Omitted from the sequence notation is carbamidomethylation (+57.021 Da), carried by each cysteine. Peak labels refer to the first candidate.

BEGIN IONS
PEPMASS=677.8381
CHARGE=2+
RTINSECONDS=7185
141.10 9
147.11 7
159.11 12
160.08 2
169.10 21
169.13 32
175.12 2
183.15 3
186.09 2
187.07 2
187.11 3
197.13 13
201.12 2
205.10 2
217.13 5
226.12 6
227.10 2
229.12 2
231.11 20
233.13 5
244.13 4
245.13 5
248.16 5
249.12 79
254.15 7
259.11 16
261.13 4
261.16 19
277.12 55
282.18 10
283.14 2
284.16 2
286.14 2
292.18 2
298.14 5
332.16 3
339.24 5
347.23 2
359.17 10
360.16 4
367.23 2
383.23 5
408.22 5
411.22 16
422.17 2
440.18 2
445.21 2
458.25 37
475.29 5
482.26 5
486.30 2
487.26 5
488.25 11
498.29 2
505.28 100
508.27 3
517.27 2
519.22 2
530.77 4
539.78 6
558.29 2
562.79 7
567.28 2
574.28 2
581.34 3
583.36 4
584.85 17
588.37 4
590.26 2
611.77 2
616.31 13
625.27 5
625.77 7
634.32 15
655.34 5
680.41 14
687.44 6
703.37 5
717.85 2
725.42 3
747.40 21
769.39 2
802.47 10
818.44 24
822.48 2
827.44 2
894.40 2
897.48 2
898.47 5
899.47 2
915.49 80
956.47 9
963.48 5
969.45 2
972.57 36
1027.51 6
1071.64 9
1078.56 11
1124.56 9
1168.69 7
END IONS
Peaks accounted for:
  141.10 internal PA-CO
  147.11 y1
  169.10 internal PA
  217.13 internal PF-CO
  227.10 internal EP
  244.13 y2-NH3
  245.13 internal PF
  249.12 a2
  259.11 b2-H2O
  261.16 y2
  277.12 b2
  282.18 internal PAL
  332.16 internal YPA
  359.17 internal PFN
  408.22 y3
  411.22 internal PALE
  422.17 b3-H2O
  440.18 b3
  458.25 y8^2+
  487.26 y4-H2O
  488.25 y4-NH3
  505.28 y4
  508.27 internal PALEP
  519.22 b4-H2O
  530.77 y9-H2O^2+
  539.78 y9^2+
  590.26 b5-H2O
  616.31 y5-H2O
  634.32 y5
  655.34 internal PALEPF
  747.40 y6
  818.44 y7
  897.48 y8-H2O
  898.47 y8-NH3
  915.49 y8
  1078.56 y9
What it could be: {"EFYPALEPFNK": "secure"}
Mods: none
Elemental formula: C66H91N13O18
Calculated monoisotopic mass: 1353.6605 Da
Backbone bonds with an ion: 9 of 10
Source protein: Proline iminopeptidase (B9G79_02100, A0A1Z3N4P4)
Protein positions: 3-13
Organism: Bdellovibrio bacteriovorus
Precursor neutral mass: 1353.662 Da
Likely co-fragmented peptide: SVPVGLDVLQVTK [z=2] - b2 187.11, y2 248.16, b3 284.16, y3 347.23, b4 383.23, y4 475.29, y5 588.37, y6 687.44, y9 972.57, y10 1071.64, y11 1168.69

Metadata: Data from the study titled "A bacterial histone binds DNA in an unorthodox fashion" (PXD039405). Conditions of this sample: organism: Bdellovibrio bacteriovorus; material: cells; extract: whole cell extract; method: Q Exactive, HCD, 120 min gradient. Digest: trypsin. For these spectra the fragmentation method was HCD.